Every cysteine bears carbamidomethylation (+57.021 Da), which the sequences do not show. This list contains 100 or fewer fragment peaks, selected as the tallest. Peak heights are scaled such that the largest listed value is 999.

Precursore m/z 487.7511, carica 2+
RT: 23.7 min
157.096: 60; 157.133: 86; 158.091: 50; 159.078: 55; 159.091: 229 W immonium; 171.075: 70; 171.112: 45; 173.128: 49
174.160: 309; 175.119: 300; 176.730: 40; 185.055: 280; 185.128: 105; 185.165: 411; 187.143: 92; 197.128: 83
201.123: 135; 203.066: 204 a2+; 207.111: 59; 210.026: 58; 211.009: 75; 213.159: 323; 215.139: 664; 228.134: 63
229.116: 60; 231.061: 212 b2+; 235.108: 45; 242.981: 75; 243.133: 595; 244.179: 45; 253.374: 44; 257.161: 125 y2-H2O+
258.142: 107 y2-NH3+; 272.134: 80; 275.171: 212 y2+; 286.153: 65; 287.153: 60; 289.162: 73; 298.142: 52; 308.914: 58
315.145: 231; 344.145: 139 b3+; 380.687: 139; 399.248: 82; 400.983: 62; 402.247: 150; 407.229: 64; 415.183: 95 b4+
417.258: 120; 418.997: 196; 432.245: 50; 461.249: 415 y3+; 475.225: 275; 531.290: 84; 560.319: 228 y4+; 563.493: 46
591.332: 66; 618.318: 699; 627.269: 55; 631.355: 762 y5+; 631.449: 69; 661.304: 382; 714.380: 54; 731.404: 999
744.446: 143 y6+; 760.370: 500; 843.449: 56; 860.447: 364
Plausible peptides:
#1 DDIAVWQK [confident, 98%]
Monoisotopic mass: 973.4869 Da; Mass error: +0.8 ppm; Precursor neutral mass: 973.488 Da

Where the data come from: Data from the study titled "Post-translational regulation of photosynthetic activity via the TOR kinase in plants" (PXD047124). The sample was obtained from Nicotiana benthamiana. Conditions of this sample: material: leaf; treatment: biotin labelling; time: 30 min; extract: streptavidin enrichment of biotinylated proteins. enzyme=trypsin. Instrument and fragmentation method: Q Exactive, HCD.